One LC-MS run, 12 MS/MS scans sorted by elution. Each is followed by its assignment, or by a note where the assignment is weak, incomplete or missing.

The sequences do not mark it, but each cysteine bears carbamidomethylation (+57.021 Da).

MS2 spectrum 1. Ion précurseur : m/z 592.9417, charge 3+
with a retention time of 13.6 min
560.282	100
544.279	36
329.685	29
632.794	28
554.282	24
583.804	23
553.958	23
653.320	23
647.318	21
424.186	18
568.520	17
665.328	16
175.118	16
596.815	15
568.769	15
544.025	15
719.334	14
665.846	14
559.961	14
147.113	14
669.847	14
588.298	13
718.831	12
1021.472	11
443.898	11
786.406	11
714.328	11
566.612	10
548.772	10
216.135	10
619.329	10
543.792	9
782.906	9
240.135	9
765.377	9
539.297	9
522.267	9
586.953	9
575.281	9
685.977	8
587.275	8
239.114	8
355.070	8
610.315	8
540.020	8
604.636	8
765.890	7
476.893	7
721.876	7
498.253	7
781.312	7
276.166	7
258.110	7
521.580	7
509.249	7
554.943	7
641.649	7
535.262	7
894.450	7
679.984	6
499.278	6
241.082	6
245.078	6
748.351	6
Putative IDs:
* [Gln->pyro-Glu]-QASATAPGRES[Phospho]PRETR [highly likely]
Modifications: cyclisation to pyroglutamate on the N-terminus and phosphorylation on S11; Formula: C68H114N25O29P; Precursor error: +4.5 ppm; Neutral mass: 1775.803 Da
Peaks accounted for: y1 = 175.12; y2 = 276.17; y5^2 = 329.69; b5-18 = 424.19; y4-17 = 544.28; prec-98^3 = 560.28; y10-98^2 = 583.80; y11-98^2 = 619.33; y10^2 = 632.79; y12-98^2 = 669.85; y12^2 = 718.83; y12^2 M+1 = 719.33; b11-98 = 1021.47

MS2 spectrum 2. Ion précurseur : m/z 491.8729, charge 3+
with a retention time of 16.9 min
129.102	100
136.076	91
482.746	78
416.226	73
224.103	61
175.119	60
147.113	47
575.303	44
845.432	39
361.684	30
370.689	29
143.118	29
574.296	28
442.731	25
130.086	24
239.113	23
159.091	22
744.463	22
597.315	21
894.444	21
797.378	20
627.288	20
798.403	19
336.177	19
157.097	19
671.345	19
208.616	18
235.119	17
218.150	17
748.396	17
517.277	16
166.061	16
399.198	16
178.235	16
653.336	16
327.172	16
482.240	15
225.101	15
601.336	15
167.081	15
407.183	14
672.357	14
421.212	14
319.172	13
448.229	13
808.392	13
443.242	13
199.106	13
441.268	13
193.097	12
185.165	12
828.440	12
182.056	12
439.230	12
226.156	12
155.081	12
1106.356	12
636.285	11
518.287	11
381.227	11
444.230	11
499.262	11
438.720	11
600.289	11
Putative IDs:
* SGYSSPGS[Phospho]PGTPGSR [highly likely]
* SGYSS[Phospho]PGSPGTPGSR [less likely]
Same sequence; the site is what is uncertain.
Modifications: phosphorylation on S8; Formula: C57H89N18O26P; Precursor error: +2.4 ppm; Neutral mass: 1472.597 Da
Peaks accounted for (best match): immonium Y = 136.08; y1 = 175.12; y4^2 = 208.62; y3 = 319.17; y7-18^2 = 327.17; y7^2 = 336.18; y8-98^2 = 370.69; y4-17 = 399.20; y4 = 416.23; y5-18 = 499.26; y5 = 517.28; y6 = 574.30; y7-18 = 653.34; y7 = 671.35; y10-98 = 894.44

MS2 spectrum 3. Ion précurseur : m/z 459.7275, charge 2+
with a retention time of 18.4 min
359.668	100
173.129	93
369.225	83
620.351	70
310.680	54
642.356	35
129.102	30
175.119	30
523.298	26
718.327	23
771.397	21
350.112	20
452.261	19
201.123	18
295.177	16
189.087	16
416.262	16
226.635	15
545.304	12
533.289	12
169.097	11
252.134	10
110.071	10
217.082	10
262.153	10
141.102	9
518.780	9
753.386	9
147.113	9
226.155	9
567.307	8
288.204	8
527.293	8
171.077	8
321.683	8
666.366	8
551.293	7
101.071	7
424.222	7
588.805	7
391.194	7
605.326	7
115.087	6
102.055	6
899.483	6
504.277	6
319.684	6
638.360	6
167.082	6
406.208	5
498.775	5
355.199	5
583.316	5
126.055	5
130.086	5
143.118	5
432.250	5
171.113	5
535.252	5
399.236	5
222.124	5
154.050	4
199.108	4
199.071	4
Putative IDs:
* TVPAT[Phospho]PPR [almost certain]
Modifications: phosphorylation on T5; Formula: C37H64N11O14P; Precursor error: +3.6 ppm; Neutral mass: 917.440 Da
Peaks accounted for: int. PA-28 = 141.10; int. PA = 169.10; a2 = 173.13; y1 = 175.12; b2 = 201.12; y4-98^2 = 226.64; y5-98^2 = 262.15; y6-98^2 = 310.68; int. PAT[Phospho] = 350.11; y6^2 = 359.67; y3 = 369.23; y4-98 = 452.26; y5-98 = 523.30; y6-98 = 620.35; y6 = 718.33

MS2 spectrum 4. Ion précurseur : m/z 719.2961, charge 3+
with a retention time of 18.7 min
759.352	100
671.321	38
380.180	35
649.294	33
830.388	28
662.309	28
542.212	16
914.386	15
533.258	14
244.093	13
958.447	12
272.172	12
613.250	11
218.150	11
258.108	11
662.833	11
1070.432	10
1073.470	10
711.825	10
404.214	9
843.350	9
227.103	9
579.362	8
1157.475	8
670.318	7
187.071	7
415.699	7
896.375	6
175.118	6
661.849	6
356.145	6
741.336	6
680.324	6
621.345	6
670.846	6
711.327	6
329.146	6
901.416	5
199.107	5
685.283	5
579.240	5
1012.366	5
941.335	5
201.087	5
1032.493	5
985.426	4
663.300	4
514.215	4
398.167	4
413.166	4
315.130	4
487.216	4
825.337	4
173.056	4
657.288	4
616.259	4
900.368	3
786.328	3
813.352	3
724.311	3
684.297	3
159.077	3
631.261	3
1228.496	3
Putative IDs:
* AGEASAES[Phospho]TGAADGAAPEEGEAK [more likely than not]
* AGEASAEST[Phospho]GAADGAAPEEGEAK [less likely]
Same sequence; the site is what is uncertain.
Neutral mass: 2154.866 Da
Peaks accounted for (best match): int. AS = 159.08; int. DG = 173.06; int. GE = 187.07; int. PE-28 = 199.11; int. EA = 201.09; y2 = 218.15; int. PE = 227.10; int. ADG = 244.09; b3 = 258.11; int. GAAD = 315.13; b4 = 329.15; int. PEE = 356.15; y7^2 = 380.18; b5-18 = 398.17; y4 = 404.21; int. PEEG = 413.17; y8^2 = 415.70; b6 = 487.22; y5 = 533.26; int. PEEGE = 542.21; int. PEEGEA = 613.25; b7 = 616.26; b8-98 = 685.28; y7-18 = 741.34; y7 = 759.35; b9-98 = 786.33; y8 = 830.39; b10-98 = 843.35; b11-98 = 914.39; b10 = 941.34; y10 = 958.45; b12-98 = 985.43; b11 = 1012.37; y11 = 1073.47; b14-98 = 1157.48; b15-98 = 1228.50

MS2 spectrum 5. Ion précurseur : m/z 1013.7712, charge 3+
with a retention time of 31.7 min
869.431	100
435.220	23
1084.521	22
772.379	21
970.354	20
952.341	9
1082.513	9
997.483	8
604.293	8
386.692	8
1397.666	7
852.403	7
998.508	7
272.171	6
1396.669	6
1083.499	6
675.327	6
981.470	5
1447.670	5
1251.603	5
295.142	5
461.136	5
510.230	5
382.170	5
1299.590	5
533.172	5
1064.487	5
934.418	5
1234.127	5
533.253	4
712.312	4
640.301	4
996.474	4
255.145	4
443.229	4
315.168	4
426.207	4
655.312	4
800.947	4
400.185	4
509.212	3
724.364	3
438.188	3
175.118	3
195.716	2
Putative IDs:
* AKDQPDGTSLS[Phospho]PAQS[Phospho]PSQSQPPAACTPR [more likely than not]
* AKDQPDGTS[Phospho]LSPAQS[Phospho]PSQSQPPAACTPR [less likely]
* AKDQPDGTSLSPAQS[Phospho]PS[Phospho]QSQPPAACTPR [less likely]
* AKDQPDGT[Phospho]SLSPAQS[Phospho]PSQSQPPAACTPR [less likely]
Same sequence; the site is what is uncertain.
Neutral mass: 3038.292 Da
Peaks accounted for (best match): y1 = 175.12; y2-17 = 255.15; y2 = 272.17; b3 = 315.17; y7^2 = 386.69; int. PSQS = 400.19; b4-17 = 426.21; y8^2 = 435.22; b4 = 443.23; y4 = 533.25; y5 = 604.29; b6 = 655.31; y6 = 675.33; b7 = 712.31; y7 = 772.38; y8-17 = 852.40; y8 = 869.43; b10-17 = 996.47; y9 = 997.48; b11-98 = 1082.51; y10 = 1084.52; y12 = 1299.59; y13 = 1396.67; y13 M+1 = 1397.67

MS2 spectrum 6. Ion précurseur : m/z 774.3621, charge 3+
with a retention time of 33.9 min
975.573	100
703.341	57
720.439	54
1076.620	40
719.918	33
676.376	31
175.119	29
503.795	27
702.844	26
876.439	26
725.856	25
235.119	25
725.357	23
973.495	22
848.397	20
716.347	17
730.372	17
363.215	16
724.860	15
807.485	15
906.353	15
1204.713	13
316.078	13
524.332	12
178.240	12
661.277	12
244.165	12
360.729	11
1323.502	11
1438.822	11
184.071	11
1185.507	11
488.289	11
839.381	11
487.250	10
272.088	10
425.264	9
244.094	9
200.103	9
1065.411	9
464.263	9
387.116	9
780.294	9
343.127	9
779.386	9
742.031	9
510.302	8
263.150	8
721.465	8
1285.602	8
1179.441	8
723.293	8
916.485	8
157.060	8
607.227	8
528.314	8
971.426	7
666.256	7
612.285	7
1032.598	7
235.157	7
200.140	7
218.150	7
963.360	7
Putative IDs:
* KAQLSPPSDQES[Phospho]PPSSETSIR [more likely than not]
* KAQLSPPS[Phospho]DQESPPSSETSIR [less likely]
Same sequence; the site is what is uncertain.
Neutral mass: 2320.064 Da
Peaks accounted for (best match): y1 = 175.12; b2 = 200.14; y9^2 = 487.25; b5-18 = 510.30; b5 = 528.31; y7 = 779.39; y16-98^2 = 848.40; y8 = 876.44; y9 = 973.50

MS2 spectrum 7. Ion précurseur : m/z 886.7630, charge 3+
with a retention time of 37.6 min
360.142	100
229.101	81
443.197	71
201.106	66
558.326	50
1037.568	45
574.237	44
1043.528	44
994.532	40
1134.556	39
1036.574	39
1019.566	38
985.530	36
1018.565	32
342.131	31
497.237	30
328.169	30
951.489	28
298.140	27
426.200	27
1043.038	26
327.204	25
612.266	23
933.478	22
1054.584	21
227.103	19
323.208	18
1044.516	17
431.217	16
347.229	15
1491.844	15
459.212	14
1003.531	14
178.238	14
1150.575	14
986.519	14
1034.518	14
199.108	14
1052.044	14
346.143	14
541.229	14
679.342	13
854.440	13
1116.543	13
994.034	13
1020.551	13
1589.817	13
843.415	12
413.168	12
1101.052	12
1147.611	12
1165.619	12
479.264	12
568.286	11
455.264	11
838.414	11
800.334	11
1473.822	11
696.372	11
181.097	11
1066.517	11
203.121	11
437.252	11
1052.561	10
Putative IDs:
* MPMVDPEAQAPTKQPPKSS[Phospho]PNTVK [more likely than not]
* MPMVDPEAQAPTKQPPKS[Phospho]SPNTVK [less likely]
Same sequence; the site is what is uncertain.
Neutral mass: 2657.267 Da
Peaks accounted for (best match): a2 = 201.11; b2 = 229.10; int. PEA = 298.14; int. PPK = 323.21; int. PTK = 327.20; int. PMV = 328.17; b3-18 = 342.13; int. MVD = 346.14; y3 = 347.23; b3 = 360.14; int. DPEA = 413.17; int. PEAQ = 426.20; a4 = 431.22; int. PMVD = 443.20; int. PTKQ = 455.26; b4 = 459.21; int. PEAQA = 497.24; y5 = 558.33; b5 = 574.24; b7 = 800.33; y19-98^2 = 994.03; y19-17^2 = 1034.52; y10-98 = 1036.57; y10-18 = 1116.54; y10 = 1134.56

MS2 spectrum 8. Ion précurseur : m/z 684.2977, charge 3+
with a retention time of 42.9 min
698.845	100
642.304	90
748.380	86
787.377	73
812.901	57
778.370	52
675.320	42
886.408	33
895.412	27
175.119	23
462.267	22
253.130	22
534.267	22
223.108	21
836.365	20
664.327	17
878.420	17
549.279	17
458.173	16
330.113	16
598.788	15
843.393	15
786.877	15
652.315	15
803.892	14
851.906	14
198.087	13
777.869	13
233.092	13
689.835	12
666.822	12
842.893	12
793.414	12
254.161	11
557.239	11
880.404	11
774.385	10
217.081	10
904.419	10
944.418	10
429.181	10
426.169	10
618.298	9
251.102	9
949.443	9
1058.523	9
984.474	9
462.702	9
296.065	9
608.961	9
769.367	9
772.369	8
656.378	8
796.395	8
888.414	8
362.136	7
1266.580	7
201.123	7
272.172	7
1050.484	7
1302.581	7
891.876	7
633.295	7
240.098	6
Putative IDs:
* AGS[Phospho]MEVLSETSSSRPGGYR [highly likely]
Modifications: phosphorylation on S3; Formula: C80H132N25O34PS; Precursor error: -5.6 ppm; Neutral mass: 2049.871 Da
Peaks accounted for: y1 = 175.12; b3-98 = 198.09; int. LS = 201.12; int. SE = 217.08; int. RP = 254.16; b3 = 296.07; b5-98 = 458.17; y10^2 = 534.27; y5 = 549.28; b6-98 = 557.24; y11^2 = 598.79; y12-18^2 = 633.30; y12^2 = 642.30; y13-18^2 = 689.84; y13^2 = 698.85; y14^2 = 748.38; y15-18^2 = 803.89; y15^2 = 812.90; y16^2 = 878.42; y9-17 = 949.44; y12-17 = 1266.58

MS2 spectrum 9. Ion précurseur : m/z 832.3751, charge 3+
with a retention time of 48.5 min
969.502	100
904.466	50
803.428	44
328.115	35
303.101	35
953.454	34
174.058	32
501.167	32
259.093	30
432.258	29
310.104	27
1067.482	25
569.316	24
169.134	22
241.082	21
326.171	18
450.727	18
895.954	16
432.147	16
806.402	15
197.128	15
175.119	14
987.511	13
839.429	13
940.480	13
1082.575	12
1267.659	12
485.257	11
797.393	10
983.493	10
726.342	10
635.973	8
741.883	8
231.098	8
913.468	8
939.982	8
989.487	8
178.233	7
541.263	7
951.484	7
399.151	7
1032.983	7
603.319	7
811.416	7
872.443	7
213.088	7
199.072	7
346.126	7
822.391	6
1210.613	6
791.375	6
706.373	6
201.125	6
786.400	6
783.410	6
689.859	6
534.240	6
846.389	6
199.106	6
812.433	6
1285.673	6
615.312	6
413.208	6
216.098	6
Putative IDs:
* [Acetyl]-MEESAPVESQGQLPS[Phospho]PHHGSLR [almost certain]
Modifications: acetylation on the N-terminus and phosphorylation on S15; Formula: C101H160N31O39PS; Precursor error: +3.5 ppm; Neutral mass: 2494.103 Da
Peaks accounted for: int. PV-28 = 169.13; b1 = 174.06; y1 = 175.12; int. PV = 197.13; int. SL = 201.13; int. SQ = 216.10; int. EE-28 = 231.10; int. EE-18 = 241.08; int. EE = 259.09; b2 = 303.10; int. PVE = 326.17; int. EES-18 = 328.12; int. EES = 346.13; b3 = 432.15; y4 = 432.26; y9-98^2 = 485.26; b4-18 = 501.17; y9^2 = 534.24; int. PVESQ = 541.26; y5 = 569.32; y6 = 706.37; y14-98^2 = 741.88; y7-17 = 786.40; y7 = 803.43; y15-98^2 = 806.40; y15-18^2 = 846.39; y8-98 = 872.44; y17-98^2 = 904.47; y18-98^2 = 939.98; y18-98^2 M+1 = 940.48; y17^2 = 953.45; y9-98 = 969.50; y19-98^2 = 983.49; y9 = 1067.48; y12-98 = 1267.66

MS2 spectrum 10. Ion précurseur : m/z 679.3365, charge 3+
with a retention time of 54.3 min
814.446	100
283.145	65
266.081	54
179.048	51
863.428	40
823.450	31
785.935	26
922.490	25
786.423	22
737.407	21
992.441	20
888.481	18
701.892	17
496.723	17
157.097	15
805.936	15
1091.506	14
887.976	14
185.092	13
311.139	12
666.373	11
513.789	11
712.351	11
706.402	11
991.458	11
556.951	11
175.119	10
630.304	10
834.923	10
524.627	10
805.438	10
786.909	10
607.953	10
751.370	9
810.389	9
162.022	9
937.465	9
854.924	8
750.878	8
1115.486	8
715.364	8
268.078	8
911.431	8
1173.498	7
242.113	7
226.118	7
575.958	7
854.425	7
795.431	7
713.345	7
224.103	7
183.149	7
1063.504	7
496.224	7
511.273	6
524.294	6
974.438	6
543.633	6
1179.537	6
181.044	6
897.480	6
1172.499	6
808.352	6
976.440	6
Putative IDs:
* YFGPAAALRS[Phospho]PLSNHAQR [almost certain]
Modifications: phosphorylation on S10; Formula: C87H135N28O27P; Precursor error: +4.3 ppm; Neutral mass: 2034.988 Da
Peaks accounted for: y1 = 175.12; int. GPA = 226.12; a2 = 283.15; b2 = 311.14; y4 = 511.27; y15^3 = 556.95; y16^3 = 575.96; y12-98^2 = 666.37; y13-98^2 = 701.89; y6 = 712.35; y12^2 = 715.36; y14-98^2 = 737.41; y13^2 = 750.88; y15-98^2 = 785.94; y16-98^2 = 814.45; y15^2 = 834.92; y16-18^2 = 854.43; y16-17^2 = 854.92; y16^2 = 863.43; y17-98^2 = 887.98; y17-98^2 M+1 = 888.48; y8 = 922.49

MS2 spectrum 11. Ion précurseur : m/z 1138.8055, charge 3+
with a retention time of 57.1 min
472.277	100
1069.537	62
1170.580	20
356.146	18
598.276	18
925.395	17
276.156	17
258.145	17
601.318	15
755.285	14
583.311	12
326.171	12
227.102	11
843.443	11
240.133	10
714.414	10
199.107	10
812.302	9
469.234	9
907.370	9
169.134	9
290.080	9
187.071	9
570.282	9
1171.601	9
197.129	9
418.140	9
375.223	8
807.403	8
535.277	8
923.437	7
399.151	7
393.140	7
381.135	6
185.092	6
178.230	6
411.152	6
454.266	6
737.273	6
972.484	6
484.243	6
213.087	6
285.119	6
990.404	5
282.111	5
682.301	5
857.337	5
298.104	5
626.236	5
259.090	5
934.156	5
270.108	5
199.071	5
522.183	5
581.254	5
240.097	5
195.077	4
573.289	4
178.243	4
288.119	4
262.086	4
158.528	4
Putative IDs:
* GSAES[Phospho]PDEGITTTEGEGECEQTPEELEPVEK [more likely than not]
* GS[Phospho]AESPDEGITTTEGEGECEQTPEELEPVEK [less likely]
Same sequence; the site is what is uncertain.
Neutral mass: 3413.395 Da
Peaks accounted for (best match): int. PV-28 = 169.13; int. PD-28 = 185.09; int. EG = 187.07; int. PV = 197.13; int. TP = 199.11; int. PD = 213.09; int. PE = 227.10; y2-18 = 258.15; int. EE = 259.09; int. EC-28 = 262.09; int. SAE-18 = 270.11; y2 = 276.16; int. SAE = 288.12; int. EC = 290.08; int. EPV = 326.17; int. PEE = 356.15; y3 = 375.22; int. PDEG = 399.15; int. CEQ = 418.14; y4-18 = 454.27; y4 = 472.28; y9^2 = 535.28; y5-18 = 583.31; y5 = 601.32; b7-98 = 626.24; y6 = 714.41; b8-98 = 755.29; b9-98 = 812.30; y7 = 843.44; b10-98 = 925.40; y8 = 972.48; y9 = 1069.54; y10 = 1170.58

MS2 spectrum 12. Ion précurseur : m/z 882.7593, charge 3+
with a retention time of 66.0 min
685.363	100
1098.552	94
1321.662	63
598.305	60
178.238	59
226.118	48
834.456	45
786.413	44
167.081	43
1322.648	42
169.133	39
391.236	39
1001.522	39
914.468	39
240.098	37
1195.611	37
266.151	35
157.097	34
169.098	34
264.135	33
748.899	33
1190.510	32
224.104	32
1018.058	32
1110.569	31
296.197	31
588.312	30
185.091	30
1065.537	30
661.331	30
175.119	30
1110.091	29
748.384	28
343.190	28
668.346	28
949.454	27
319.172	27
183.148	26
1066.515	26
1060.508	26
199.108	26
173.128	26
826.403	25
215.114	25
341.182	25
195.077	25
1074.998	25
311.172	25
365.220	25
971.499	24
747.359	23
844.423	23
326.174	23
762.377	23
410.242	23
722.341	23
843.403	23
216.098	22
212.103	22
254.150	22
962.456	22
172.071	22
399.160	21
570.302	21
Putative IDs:
* GGGASSPAPVVFTVGS[Phospho]PPSGATPPQSTR [more likely than not]
* GGGASS[Phospho]PAPVVFTVGSPPSGATPPQSTR [less likely]
Same sequence; the site is what is uncertain.
Neutral mass: 2645.256 Da
Peaks accounted for (best match): b3 = 172.07; y1 = 175.12; int. GAS = 216.10; int. PAP = 266.15; int. PVV = 296.20; y6^2 = 343.19; int. PAPV = 365.22; b6-18 = 399.16; y5-18 = 570.30; y5 = 588.31; y12^2 = 598.31; y14-98^2 = 661.33; y6-17 = 668.35; y6 = 685.36; y7 = 786.41; y9 = 914.47; y11 = 1098.55; y23-98^2 = 1110.09; b13-18 = 1110.57; y12 = 1195.61; y14-98 = 1321.66

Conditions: Source species: Mus musculus. Experimental condition: strain: C57; material: sensorimotor cortex homogenate; treatment: monomeric alpha-synuclein (control); time: 3 months post-injection; extract: phosphopeptide enrichment (PolyMAC). Cleaved with trypsin. Acquired on Orbitrap Fusion Lumos with HCD.